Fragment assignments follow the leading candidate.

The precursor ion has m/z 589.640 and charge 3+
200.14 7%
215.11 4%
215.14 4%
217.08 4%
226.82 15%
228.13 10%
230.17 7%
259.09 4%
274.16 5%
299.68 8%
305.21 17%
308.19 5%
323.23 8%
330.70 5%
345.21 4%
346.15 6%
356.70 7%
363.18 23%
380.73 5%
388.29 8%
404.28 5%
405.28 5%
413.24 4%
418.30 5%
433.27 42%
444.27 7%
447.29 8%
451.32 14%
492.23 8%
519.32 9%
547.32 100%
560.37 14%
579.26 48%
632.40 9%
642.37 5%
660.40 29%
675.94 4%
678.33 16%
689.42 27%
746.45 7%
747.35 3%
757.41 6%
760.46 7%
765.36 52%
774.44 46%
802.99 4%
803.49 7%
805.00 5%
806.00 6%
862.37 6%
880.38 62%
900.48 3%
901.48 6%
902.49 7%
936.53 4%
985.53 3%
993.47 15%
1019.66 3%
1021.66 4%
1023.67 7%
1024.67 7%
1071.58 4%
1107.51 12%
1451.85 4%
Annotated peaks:
363.18	y3
492.23	y4
579.26	y5
678.33	y6
765.36	y7
880.38	y8
993.47	y9
1107.51	y10
433.27	b1
547.32	b2
660.40	b3
774.44	b4
215.11	y2-NH3
346.15	y3-NH3
747.35	y7-H2O
862.37	y8-H2O
757.41	b4-NH3
985.53	b6-NH3
1071.58	b7-H2O
405.28	a1
519.32	a2
632.40	a3
746.45	a4
200.14	internal-NL-CO
217.08	internal-SE
228.13	internal-NL
305.21	tag ion
Leading candidate: (+304.21)-QNLNIDSVSEMRG
Certainty: firm
Not ruled out: none found
Molecular formula: C66[13C]7H124N20[15N]2O26S; Backbone bonds with an ion: 10 of 12; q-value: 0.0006; Precursor neutral mass: 1765.898 Da; Residues whose order the peaks leave open: M11-G13
Probably co-isolated: (+304.21)-AAIEAAGGK(+304.21)IEE (3+), giving b2 447.29, b3 560.37, b4 689.42, b5 760.46, y6 936.53

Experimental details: Digestion enzyme: trypsin. The instrument was Orbitrap Fusion Lumos.